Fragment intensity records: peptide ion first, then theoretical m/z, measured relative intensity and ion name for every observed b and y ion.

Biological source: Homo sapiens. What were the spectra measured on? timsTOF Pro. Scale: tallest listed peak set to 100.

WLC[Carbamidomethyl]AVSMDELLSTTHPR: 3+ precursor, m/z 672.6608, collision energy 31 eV
272.172 38 y2+
300.171 23 b2+
349.683 40 y6++
409.231 35 y3+
460.201 31 b3+
527.288 8 y9++
611.326 18 y5+
630.307 31 b5+
693.838 37 y12++
698.358 35 y6+
743.372 29 y13++
778.891 8 y14++
811.442 26 y7+
858.906 100 y15++
921.432 29 b16++
1205.533 14 b10+
1386.668 8 y12+
1485.737 18 y13+

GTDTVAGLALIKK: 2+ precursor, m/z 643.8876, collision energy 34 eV
274.103 9 b3+
275.208 16 y2+
375.151 37 b4+
388.292 24 y3+
474.219 35 b5+
501.376 28 y4+
545.257 17 b6+
572.413 18 y5+
602.278 16 b7+
685.497 28 y6+
742.519 100 y7+
786.399 5 b9+
813.556 80 y8+
899.483 12 b10+
912.624 33 y9+
1012.567 12 b11+
1013.672 35 y10+
1128.699 9 y11+

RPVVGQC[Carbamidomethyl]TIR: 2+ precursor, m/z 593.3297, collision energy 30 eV
452.298 100 b4+
549.281 81 y4+
637.378 34 b6+
734.361 88 y6+
797.409 34 b7+
833.430 95 y7+
898.456 55 b8+
932.498 91 y8+
1011.540 36 b9+
1029.551 70 y9+

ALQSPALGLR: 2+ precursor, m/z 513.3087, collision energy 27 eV
400.219 15 b4+
458.309 26 y4+
529.346 27 y5+
626.398 100 y6+
713.430 42 y7+
841.489 39 y8+

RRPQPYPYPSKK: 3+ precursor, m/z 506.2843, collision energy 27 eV
269.664 78 b4++
275.208 9 y2+
313.210 23 b2+
399.722 100 b6++
410.262 34 b3+
448.248 52 b7++
459.293 13 y4+
529.780 67 b8++
538.321 40 b4+
578.307 37 b9++
621.823 60 b10++
622.356 72 y5+
685.870 67 b11++
798.437 27 b6+
1058.553 9 b8+
1242.638 22 b10+

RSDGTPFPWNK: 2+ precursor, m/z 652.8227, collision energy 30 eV
261.156 49 y2+
359.167 71 b3+
416.189 34 b4+
447.235 52 y3+
517.237 43 b5+
544.288 56 y4+
614.289 28 b6+
761.358 100 b7+
788.409 22 y6+
946.478 60 y8+
1044.490 40 b9+
1148.537 8 y10+
1158.533 32 b10+